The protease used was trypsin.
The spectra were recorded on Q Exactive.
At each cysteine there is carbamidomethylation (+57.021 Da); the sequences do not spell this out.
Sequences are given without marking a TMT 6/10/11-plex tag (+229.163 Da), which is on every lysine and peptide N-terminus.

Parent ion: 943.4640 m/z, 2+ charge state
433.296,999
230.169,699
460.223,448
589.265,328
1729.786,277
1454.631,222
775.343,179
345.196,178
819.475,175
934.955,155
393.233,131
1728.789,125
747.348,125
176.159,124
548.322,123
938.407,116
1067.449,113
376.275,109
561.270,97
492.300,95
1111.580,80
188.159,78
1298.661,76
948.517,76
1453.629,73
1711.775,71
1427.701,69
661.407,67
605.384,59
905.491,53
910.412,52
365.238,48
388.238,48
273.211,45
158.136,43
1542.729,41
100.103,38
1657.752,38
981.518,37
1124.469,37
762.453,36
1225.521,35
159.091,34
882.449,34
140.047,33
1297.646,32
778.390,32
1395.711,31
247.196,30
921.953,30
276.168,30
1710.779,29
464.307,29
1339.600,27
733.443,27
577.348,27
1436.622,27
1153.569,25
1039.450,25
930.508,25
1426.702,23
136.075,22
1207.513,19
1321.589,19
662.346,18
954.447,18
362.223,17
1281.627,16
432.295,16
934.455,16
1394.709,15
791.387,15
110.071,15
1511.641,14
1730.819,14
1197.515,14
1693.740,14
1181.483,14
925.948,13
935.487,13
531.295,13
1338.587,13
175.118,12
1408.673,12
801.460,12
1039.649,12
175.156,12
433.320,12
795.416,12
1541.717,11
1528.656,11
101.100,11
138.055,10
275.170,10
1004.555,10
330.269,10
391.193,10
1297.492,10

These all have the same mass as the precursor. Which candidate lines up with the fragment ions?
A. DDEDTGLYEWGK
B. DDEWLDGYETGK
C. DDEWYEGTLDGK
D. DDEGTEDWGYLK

C fits best.

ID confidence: confident, 99%
Peaks accounted for: y1 = 376.275, y2 = 433.296, y3 = 548.322, y4 = 661.407, y5 = 762.453, y6 = 819.475, y7 = 948.517, y8 = 1111.580, y10 = 1426.702, y11 = 1541.717, b1 = 345.196, b2 = 460.223, b3 = 589.265, b4 = 775.343, b5 = 938.407, b6 = 1067.449, b7 = 1124.469, b8 = 1225.521, b10 = 1453.629, y3-NH3 = 531.295, y6-H2O = 801.460, y7-H2O = 930.508, b8-H2O = 1207.513, a3 = 561.270, a4 = 747.348, a5 = 910.412, a6 = 1039.450, a8 = 1197.515, prec-H2O 2+ = 934.455, prec-NH3 2+ = 934.955, Y immonium = 136.075, W immonium = 159.091, whole tag = 230.169